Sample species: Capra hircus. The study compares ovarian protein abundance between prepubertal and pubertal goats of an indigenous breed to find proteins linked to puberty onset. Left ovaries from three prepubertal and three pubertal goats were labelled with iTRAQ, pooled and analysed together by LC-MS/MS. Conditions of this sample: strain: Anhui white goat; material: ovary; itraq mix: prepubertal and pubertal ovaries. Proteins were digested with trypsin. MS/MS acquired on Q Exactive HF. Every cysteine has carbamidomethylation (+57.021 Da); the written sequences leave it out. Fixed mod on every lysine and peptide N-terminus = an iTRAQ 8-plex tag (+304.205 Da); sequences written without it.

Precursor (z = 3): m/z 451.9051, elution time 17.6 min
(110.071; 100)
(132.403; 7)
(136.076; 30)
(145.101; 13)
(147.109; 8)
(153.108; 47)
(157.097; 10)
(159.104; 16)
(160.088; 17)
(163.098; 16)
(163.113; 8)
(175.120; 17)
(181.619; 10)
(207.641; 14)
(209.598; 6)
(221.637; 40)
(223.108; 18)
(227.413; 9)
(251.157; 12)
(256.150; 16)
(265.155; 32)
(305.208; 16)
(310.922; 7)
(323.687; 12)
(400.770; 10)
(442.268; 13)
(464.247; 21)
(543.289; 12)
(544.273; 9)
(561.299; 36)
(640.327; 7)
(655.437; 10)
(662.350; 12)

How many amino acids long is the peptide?
9 residues in total.

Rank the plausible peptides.
1. HSYTPTTSR, high, 99%

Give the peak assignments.
175.120 y1 +R, 464.247 y4 +TTS, 561.299 y5 +P, 662.350 y6 +T, 442.268 b1 +H, 221.637 b1^2, 265.155 b2^2 +S, 543.289 y5-H2O, 544.273 y5-NH3, 256.150 b2-H2O^2, 110.071 imm. H, 136.076 imm. Y

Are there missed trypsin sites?
None were missed.

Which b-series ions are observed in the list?
b1 and b2.